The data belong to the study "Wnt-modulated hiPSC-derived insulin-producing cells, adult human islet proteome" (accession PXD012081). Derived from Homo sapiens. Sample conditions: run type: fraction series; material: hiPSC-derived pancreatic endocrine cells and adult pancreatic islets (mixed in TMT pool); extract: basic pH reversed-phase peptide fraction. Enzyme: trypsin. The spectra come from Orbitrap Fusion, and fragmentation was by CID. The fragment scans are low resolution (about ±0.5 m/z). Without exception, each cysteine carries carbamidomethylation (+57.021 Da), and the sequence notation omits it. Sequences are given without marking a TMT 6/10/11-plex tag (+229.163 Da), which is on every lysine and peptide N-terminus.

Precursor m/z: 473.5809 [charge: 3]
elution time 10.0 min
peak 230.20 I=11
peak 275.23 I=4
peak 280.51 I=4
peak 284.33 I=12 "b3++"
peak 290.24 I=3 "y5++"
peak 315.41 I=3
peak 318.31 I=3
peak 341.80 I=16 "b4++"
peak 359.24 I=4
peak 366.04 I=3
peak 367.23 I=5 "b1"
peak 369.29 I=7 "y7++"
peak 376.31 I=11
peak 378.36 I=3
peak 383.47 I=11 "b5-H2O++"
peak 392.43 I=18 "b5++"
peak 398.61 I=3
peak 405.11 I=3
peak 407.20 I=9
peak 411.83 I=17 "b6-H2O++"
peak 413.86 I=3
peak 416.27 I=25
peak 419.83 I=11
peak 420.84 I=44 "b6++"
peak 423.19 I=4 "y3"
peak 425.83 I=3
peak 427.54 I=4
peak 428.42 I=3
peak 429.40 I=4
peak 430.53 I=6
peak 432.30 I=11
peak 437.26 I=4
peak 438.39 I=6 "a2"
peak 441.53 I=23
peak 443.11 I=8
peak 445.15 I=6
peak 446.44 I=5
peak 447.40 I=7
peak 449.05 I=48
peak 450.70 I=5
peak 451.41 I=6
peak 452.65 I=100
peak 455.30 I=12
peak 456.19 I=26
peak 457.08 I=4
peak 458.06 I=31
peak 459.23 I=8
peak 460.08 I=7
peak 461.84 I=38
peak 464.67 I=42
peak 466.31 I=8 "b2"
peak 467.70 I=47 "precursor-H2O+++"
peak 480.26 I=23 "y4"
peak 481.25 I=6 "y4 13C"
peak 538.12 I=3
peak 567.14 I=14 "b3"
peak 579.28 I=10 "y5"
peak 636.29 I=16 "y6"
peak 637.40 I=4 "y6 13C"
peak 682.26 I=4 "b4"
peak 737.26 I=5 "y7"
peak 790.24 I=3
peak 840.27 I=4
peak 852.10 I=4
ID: HVTDTGVGM[+15.9949]TR
ID confidence: 99%
Modified residues: oxidation on M9
Elemental formula: C55[13C]4H100N17[15N]O20S
Precursor mass error: +1.6 ppm
Share of listed intensity explained: 35%
Bonds covered: 8 of 10
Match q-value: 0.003
Species: Homo sapiens
Neutral mass: 1417.721 Da
Cleavage: one end was not made by the enzyme
Residues whose order the peaks leave open: M9-R11